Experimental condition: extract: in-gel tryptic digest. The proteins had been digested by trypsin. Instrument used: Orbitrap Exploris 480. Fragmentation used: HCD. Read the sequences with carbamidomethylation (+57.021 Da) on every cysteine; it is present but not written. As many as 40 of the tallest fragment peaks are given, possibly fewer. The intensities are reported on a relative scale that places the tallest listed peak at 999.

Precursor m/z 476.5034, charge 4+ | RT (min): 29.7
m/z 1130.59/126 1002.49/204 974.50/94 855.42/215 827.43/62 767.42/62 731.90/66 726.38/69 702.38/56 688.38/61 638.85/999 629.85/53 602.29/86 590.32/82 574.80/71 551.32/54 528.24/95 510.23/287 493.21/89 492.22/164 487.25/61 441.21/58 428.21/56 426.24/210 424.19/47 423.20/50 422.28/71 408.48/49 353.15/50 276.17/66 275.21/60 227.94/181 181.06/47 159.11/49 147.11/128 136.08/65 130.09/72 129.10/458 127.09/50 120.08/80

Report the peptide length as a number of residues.
It has 17 residues.

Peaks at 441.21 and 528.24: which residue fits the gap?
Gap of 87.03 observed, consistent with residue mass 87.03 for serine (S).

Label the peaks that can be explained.
147.11: y1; 275.21: y2; 422.28: y3; 551.32: y4; 590.32: y9++; 638.85: y10++; 426.24: y10+++; 688.38: y11++; 731.90: y12++; 767.42: y13++; 408.48: y14++++; 441.21: b5; 528.24: b6; 129.10: y1-H2O; 130.09: y1-NH3; 629.85: y10-H2O++; 353.15: b4-NH3; 423.20: b5-H2O; 510.23: b6-H2O; 276.17: int FK; 726.38: int PLRTEE; 120.08: imm. F

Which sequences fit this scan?
#1 QSGPASVPLRTEEEFKK (confidence 99%)